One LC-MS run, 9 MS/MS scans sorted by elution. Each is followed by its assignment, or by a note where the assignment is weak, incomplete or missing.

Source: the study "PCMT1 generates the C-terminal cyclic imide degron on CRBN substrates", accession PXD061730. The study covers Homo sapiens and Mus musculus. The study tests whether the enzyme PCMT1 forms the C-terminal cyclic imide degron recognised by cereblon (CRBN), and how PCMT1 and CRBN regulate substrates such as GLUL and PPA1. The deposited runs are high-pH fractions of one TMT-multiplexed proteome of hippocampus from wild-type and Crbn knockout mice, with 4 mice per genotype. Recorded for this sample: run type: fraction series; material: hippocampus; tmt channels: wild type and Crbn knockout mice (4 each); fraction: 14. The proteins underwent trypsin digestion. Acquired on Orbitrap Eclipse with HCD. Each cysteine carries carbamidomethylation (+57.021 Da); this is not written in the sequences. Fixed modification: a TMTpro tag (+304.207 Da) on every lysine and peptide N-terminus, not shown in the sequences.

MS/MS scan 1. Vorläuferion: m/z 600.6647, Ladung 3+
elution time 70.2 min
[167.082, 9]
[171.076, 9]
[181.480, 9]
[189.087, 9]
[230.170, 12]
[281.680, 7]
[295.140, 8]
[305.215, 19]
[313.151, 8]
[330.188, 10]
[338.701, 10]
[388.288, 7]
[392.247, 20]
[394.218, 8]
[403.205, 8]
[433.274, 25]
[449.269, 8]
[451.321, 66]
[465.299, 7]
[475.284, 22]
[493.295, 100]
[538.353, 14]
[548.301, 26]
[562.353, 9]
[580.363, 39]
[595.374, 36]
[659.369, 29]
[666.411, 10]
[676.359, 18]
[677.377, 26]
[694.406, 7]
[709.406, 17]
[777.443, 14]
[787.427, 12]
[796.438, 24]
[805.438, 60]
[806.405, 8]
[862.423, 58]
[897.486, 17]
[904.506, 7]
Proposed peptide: QDQEGLASAGSK picked at isotope +1, 99%
Modifications: only the fixed ones
Share of listed intensity explained: 33%
Protein match: Family with sequence similarity 171, member A1 (Fam171a1, A2ATK9)
Position in protein: 501-512
Fragment assignments:
ion	m/z
intact tag	305.215
b1+	433.274
y1+	451.321
y2+	538.353
b2+	548.301
y3+	595.374
y4+	666.411
b3+	676.359
b5+	862.423

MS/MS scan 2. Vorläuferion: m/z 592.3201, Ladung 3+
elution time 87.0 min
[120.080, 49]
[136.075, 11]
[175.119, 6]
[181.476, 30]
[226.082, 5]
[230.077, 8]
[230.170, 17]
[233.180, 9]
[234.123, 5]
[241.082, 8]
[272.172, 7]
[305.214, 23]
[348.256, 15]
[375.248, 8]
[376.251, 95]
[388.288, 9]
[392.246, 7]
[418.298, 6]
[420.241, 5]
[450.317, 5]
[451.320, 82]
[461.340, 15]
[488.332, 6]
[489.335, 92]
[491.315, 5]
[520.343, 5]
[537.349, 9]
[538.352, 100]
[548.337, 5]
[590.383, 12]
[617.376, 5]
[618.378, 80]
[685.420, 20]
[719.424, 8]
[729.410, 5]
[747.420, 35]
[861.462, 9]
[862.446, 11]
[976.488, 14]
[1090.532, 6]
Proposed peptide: AIEENN[+0.9840]NFSK, 40%; AIEEN[+0.9840]NNFSK, 30%; ALEEN[+0.9840]NNFSK, 30%
Fragment assignments under the best match:
ion	m/z
imm. F	120.080
int. NN[+0.9840]	230.077
intact tag	305.214
a1+	348.256
b1+	376.251
y1+	451.320
a2+	461.340
b2+	489.335
y2-H2O+	520.343
y2+	538.352
a3+	590.383
b3+	618.378
y3+	685.420
a4+	719.424
b4-H2O+	729.410
b4+	747.420
b5+	861.462
b6+	976.488
b7+	1090.532

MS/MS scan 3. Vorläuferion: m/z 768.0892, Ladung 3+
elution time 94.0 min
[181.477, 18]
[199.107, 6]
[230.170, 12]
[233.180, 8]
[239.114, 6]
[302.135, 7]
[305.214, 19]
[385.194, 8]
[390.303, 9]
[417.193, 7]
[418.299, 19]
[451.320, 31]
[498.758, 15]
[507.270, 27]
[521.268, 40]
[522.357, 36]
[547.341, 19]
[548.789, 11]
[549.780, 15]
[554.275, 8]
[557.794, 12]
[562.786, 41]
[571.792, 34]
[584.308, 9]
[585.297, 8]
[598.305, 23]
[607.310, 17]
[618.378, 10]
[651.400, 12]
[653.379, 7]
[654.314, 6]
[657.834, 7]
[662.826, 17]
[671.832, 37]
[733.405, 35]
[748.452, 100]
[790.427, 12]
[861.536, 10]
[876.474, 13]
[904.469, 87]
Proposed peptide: IEAN[+0.9840]GNHTAEVIPEAK, 99%
Modifications: deamidation on N4
Precursor error: -0.2 ppm
Share of listed intensity explained: 78%
Protein match: Ankyrin-3 (Ank3, G5E8K5)
Position in protein: 1832-1847
Fragment assignments:
ion	m/z
int. HT	239.114
int. TAE	302.135
intact tag	305.214
a1+	390.303
b1+	418.299
y1+	451.320
b7++	521.268
y2+	522.357
b2+	547.341
b8-H2O++	562.786
b8++	571.792
b9-H2O++	598.305
b9++	607.310
b3+	618.378
y3+	651.400
b10-H2O++	662.826
b10++	671.832
b4+	733.405
y4+	748.452
b5+	790.427
y5+	861.536
a6+	876.474
b6+	904.469

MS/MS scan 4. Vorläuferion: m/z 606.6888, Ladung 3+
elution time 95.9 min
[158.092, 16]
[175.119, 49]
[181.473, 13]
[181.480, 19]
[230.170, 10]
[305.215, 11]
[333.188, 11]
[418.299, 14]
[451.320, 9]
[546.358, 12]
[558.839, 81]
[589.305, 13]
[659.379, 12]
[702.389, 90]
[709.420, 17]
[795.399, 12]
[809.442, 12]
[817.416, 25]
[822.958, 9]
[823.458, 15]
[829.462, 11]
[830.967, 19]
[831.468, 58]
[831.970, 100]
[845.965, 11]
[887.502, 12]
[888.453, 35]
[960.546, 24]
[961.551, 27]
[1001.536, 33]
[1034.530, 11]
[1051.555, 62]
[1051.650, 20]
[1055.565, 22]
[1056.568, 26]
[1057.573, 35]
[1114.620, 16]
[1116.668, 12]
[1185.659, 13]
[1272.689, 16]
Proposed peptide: GR[+28.0313]SALLADIQQGTR, 85%
Modifications: dimethylation on R2
Precursor error: +0.1 ppm
Share of listed intensity explained: 41%
Fragment assignments:
ion	m/z
y1-NH3+	158.092
y1+	175.119
intact tag	305.215
y3+	333.188
b8++	558.839
y5+	589.305
y6+	702.389
y7+	817.416
y8+	888.453
y9+	1001.536
y10+	1114.620
b8+	1116.668
y11+	1185.659
y12+	1272.689

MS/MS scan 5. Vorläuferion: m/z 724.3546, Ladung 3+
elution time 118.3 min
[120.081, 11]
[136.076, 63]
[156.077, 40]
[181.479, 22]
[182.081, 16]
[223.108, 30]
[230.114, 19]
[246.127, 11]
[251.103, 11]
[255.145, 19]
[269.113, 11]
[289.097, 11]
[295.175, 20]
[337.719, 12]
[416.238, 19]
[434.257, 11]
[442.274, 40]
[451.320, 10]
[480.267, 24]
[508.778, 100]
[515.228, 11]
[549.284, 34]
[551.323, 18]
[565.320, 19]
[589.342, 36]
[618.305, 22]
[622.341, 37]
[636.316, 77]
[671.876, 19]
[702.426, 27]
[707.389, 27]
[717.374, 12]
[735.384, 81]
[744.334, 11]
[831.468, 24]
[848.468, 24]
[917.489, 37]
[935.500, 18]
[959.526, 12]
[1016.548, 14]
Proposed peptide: EDSVLSYETVTQMEVH, 99%
Modifications: only the fixed ones
Precursor error: -0.2 ppm
Share of listed intensity explained: 51%
Specificity: one end was not made by the enzyme
Fragment assignments:
ion	m/z
imm. Y	136.076
y1+	156.077
int. SY-CO	223.108
int. TQ	230.114
int. SY	251.103
y2+	255.145
b1+	434.257
y4+	515.228
b2+	549.284
b3-H2O+	618.305
b3+	636.316
a4+	707.389
b4-H2O+	717.374
b4+	735.384
y6+	744.334
b5+	848.468
b6-H2O+	917.489
b6+	935.500

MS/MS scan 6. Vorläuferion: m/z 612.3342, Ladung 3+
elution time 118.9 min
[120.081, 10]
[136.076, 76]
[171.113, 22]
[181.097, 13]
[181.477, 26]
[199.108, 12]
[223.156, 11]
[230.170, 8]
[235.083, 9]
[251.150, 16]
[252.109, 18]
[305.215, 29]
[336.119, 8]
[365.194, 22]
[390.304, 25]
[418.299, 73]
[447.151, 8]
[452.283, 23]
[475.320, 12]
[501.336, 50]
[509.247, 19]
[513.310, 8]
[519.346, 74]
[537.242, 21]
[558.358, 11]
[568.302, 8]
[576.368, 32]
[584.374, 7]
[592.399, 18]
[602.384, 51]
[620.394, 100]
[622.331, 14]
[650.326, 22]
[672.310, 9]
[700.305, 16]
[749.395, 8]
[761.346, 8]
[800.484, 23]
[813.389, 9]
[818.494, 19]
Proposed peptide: LTTPTYGDLNHLVS, 55%
Fragment assignments:
ion	m/z
imm. Y	136.076
int. TP-CO	171.113
int. TP-H2O	181.097
int. TP	199.108
int. HL-CO	223.156
int. HL	251.150
int. NH	252.109
intact tag	305.215
int. YGD	336.119
int. LNH	365.194
a1+	390.304
b1+	418.299
b2-H2O+	501.336
b2+	519.346
a3+	592.399
b3-H2O+	602.384
b3+	620.394
b5-H2O+	800.484
b5+	818.494

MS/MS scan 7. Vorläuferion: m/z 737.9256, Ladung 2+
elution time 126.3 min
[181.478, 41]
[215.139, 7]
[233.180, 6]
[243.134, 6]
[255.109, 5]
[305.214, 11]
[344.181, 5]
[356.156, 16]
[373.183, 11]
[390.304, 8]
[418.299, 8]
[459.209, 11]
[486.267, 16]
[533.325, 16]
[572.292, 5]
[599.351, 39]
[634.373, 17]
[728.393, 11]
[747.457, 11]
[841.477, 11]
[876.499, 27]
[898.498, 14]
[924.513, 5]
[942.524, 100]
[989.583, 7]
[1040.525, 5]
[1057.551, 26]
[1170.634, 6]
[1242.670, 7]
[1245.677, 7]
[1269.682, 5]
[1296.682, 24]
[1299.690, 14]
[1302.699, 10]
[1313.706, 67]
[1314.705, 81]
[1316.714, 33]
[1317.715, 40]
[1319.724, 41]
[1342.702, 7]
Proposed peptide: IDTIEIITD[-18.0106]R, 75%; IDTIEIIT[-18.0106]DR, 15%
The doubt is over which residue is modified.
Fragment assignments under the best match:
ion	m/z
int. TI	215.139
int. IE	243.134
y2-NH3+	255.109
intact tag	305.214
int. TIE	344.181
y3-NH3+	356.156
y3+	373.183
a1+	390.304
b1+	418.299
int. DTIE	459.209
y4+	486.267
b2+	533.325
y5+	599.351
b3+	634.373
y6+	728.393
b4+	747.457
y7+	841.477
b5+	876.499
y8-H2O+	924.513
y8+	942.524
b6+	989.583
y9-NH3+	1040.525
y9+	1057.551

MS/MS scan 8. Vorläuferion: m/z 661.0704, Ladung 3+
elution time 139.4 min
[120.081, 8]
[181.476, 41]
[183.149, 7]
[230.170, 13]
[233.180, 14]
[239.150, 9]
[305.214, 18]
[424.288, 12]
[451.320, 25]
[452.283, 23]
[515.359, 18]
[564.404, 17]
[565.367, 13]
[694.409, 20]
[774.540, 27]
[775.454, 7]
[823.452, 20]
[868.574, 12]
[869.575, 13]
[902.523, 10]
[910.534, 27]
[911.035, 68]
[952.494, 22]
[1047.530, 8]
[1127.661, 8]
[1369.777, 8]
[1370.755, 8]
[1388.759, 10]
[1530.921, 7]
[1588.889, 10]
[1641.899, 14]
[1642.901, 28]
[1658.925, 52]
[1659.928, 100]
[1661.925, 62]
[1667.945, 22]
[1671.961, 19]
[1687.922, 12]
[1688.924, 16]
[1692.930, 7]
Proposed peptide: FLEEEVRPLLK, 99%
Modifications: only the fixed ones
Precursor error: -0.6 ppm
Share of listed intensity explained: 27%
Protein match: Adenylosuccinate lyase (Adsl, P54822)
Position in protein: 460-470
Fragment assignments:
ion	m/z
imm. F	120.081
intact tag	305.214
a1+	424.288
y1+	451.320
b1+	452.283
y6++	515.359
y2+	564.404
b2+	565.367
b3+	694.409
y4+	774.540
b4+	823.452
b5+	952.494

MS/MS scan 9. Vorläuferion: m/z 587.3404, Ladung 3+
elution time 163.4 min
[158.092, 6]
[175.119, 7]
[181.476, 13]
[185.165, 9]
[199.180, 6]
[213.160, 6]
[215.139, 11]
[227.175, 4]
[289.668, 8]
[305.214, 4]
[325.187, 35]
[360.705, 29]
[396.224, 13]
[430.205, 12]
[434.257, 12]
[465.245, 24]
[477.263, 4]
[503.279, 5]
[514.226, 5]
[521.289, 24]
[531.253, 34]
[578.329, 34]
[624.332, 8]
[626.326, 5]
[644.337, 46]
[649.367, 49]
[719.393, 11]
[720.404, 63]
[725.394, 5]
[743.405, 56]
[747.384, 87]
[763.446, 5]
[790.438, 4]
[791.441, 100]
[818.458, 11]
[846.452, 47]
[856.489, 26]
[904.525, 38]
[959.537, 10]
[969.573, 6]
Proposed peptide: CLAAALIVLTES[-18.0106]GR, 50%; CLAAALIVLT[-18.0106]ESGR, 20%; CLAAALIVLTE[-18.0106]SGR, 15%
The doubt is over which residue is modified.
Fragment assignments under the best match:
ion	m/z
y1-NH3+	158.092
y1+	175.119
int. IV-CO	185.165
int. LI-CO	199.180
int. IV	213.160
int. LT	215.139
int. LI	227.175
intact tag	305.214
y4+	430.205
b1+	465.245
y5-NH3+	514.226
y5+	531.253
b2+	578.329
y6-H2O+	626.326
y6+	644.337
b3+	649.367
b4+	720.404
y7-H2O+	725.394
y7+	743.405
a5+	763.446
b5+	791.441
y8+	856.489
b6+	904.525
y9+	969.573